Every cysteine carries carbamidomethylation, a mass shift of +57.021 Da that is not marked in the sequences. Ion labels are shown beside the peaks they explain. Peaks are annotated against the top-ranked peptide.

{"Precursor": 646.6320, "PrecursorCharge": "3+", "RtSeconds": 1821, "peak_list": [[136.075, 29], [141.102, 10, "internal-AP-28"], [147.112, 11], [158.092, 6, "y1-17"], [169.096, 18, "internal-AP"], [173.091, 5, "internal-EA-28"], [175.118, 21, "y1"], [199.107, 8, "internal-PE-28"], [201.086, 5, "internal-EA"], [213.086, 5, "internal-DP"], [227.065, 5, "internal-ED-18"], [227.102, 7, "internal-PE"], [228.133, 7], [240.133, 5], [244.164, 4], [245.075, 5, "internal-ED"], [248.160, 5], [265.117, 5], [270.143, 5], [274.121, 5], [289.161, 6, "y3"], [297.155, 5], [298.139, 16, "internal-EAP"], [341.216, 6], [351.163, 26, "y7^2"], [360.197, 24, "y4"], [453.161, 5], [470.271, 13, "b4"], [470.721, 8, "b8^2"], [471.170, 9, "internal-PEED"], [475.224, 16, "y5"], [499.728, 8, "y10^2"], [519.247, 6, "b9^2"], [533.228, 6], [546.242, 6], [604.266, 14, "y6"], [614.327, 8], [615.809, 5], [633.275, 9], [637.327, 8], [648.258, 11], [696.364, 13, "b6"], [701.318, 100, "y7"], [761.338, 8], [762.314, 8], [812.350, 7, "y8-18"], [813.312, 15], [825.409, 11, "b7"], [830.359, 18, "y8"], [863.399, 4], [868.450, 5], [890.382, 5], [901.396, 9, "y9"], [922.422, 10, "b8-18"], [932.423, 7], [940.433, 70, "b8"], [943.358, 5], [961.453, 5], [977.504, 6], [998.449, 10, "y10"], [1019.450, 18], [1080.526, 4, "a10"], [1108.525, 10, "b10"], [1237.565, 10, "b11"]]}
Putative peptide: LREAPEEDPAEPEDAGGR [0.99]
Modified residues: none; Formula: C79H124N24O33; Mass error: -1.1 ppm; Matched intensity: 69%; Bonds covered: 12 of 17; Protein: Si:ch73-173p19.1 (si:ch73-173p19.1, A0A671YFL1); Precursor neutral mass: 1936.874 Da; Residues the ladder does not order: L1-A4, P5-E6

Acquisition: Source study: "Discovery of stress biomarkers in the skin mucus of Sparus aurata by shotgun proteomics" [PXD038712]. The sample originates from Sparus aurata. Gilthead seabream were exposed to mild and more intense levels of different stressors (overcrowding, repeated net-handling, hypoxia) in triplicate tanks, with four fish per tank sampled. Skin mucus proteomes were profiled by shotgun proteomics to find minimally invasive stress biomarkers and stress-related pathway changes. Experimental condition: material: skin mucus; treatment: hypoxia. Proteins were proteolysed with trypsin. The instrument in this experiment was Q Exactive.